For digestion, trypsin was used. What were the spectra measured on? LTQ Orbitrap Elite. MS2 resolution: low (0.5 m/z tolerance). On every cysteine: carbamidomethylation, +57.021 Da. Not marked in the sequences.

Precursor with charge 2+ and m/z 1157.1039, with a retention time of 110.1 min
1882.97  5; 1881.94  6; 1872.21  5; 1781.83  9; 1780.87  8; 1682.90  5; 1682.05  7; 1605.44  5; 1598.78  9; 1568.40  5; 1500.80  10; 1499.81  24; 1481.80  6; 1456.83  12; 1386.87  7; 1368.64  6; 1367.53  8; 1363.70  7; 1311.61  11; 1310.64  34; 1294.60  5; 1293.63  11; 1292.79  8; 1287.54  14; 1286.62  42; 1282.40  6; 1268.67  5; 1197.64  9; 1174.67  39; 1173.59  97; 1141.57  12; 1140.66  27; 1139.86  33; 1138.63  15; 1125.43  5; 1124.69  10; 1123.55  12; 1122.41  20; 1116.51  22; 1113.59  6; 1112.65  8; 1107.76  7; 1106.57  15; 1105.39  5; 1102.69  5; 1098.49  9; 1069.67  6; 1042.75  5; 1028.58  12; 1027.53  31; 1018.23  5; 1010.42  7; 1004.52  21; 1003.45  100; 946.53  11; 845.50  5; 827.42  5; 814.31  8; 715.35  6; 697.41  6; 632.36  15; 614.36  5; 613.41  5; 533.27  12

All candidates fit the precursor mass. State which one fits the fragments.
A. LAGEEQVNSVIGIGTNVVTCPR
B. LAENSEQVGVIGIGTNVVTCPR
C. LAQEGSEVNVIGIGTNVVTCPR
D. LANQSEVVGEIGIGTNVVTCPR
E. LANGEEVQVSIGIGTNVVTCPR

C
Ion types: b and y; matched: 16 for A, 16 for B, 21 for C, 16 for D and 17 for E.

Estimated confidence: 0.99
Peaks accounted for: {"y4": 533.27, "y5": 632.36, "b7-H2O": 697.41, "b7": 715.35, "b8": 814.31, "y7-H2O": 827.42, "y7": 845.50, "y8": 946.53, "y9": 1003.45, "y9 isotope": 1004.52, "b10-NH3": 1010.42, "b10": 1027.53, "b10 isotope": 1028.58, "y10-H2O": 1098.49, "a11": 1112.65, "y10": 1116.51, "y11": 1173.59, "y11 isotope": 1174.67, "b12": 1197.64, "y12-H2O": 1268.67, "y12": 1286.62, "y12 isotope": 1287.54, "b13-H2O": 1292.79, "b13-NH3": 1293.63, "b13-NH3 isotope": 1294.60, "b13": 1310.64, "b13 isotope": 1311.61, "y14-H2O": 1481.80, "y14": 1499.81, "y14 isotope": 1500.80, "y15": 1598.78, "b17": 1682.05, "b17 isotope": 1682.90, "b18": 1780.87, "b18 isotope": 1781.83, "b19": 1881.94, "b19 isotope": 1882.97}